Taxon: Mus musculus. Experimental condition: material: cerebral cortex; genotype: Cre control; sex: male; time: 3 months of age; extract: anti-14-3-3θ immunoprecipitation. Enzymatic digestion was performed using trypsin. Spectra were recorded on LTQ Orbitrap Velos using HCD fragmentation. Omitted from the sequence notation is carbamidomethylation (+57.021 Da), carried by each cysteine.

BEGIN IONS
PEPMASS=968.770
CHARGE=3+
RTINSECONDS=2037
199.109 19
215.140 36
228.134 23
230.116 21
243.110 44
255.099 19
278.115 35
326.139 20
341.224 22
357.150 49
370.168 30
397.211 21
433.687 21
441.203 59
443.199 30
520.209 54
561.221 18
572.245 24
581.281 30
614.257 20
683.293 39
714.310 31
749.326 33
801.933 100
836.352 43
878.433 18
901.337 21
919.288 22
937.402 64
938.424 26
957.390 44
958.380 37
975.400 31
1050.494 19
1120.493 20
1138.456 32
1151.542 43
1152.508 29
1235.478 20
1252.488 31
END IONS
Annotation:
243.110,y2
357.150,y3
520.209,y4
749.326,y6
836.352,y7
937.402,y8
1050.494,y9
1151.542,y10
199.109,b2
441.203,b4
714.310,b7
975.400,b9
1138.456,b10
1252.488,b11
957.390,b9-H2O
1235.478,b11-NH3
215.140,int. TL
228.134,int. NL
230.116,int. TQ
278.115,int. YN
Likeliest peptide: TPQNSADCTYNLSSTLTLTSTQYNSH (confidence 99%)
Monoisotopic mass: 2903.2879 Da
Peptide ends: one end was not made by the enzyme